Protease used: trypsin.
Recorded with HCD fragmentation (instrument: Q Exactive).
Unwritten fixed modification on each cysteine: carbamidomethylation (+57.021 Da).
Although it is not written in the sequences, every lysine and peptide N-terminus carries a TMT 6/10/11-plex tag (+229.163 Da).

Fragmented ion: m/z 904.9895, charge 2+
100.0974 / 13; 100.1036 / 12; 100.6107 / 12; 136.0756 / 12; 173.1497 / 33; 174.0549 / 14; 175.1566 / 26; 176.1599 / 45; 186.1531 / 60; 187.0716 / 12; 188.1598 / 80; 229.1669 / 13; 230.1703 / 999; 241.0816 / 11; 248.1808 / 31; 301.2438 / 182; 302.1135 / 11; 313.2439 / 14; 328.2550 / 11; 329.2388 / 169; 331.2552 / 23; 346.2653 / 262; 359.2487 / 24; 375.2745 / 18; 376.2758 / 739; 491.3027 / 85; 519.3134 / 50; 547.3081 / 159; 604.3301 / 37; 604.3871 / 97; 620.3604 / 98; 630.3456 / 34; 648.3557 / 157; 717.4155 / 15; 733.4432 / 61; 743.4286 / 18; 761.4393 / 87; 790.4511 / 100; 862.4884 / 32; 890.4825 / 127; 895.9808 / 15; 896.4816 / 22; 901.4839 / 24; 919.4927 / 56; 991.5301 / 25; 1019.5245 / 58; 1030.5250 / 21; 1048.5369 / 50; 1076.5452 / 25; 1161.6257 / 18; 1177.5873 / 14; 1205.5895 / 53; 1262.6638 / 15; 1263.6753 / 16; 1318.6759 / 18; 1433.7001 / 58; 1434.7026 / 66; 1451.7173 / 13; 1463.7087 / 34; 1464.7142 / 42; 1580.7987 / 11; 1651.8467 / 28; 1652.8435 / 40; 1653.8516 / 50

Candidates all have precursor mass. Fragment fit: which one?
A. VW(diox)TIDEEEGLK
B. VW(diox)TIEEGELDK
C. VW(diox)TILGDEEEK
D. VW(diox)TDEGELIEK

B
Count of matched b and y ions: 9 for A, 18 for B, 9 for C and 7 for D.

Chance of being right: 90%
Assigned peaks: 187.0716 internal-EG | 230.1703 whole tag | 301.2438 a1 | 329.2388 b1 | 359.2487 y1-NH3 | 376.2758 y1 | 491.3027 y2 | 519.3134 a2 | 547.3081 b2 | 604.3871 y3 | 620.3604 a3 | 630.3456 b3-H2O | 648.3557 b3 | 733.4432 a4 | 743.4286 b4-H2O | 761.4393 b4 | 790.4511 y5 | 862.4884 a5 | 890.4825 b5 | 895.9808 p-H2O^2 | 896.4816 p-NH3^2 | 901.4839 y6-H2O | 919.4927 y6 | 991.5301 a6 | 1019.5245 b6 | 1030.5250 y7-H2O | 1048.5369 y7 | 1076.5452 b7 | 1161.6257 y8 | 1177.5873 a8 | 1205.5895 b8 | 1262.6638 y9 | 1263.6753 y9 M+1 | 1318.6759 b9 | 1433.7001 b10 | 1434.7026 b10 M+1 | 1463.7087 y10-NH3 | 1464.7142 y10-NH3 M+1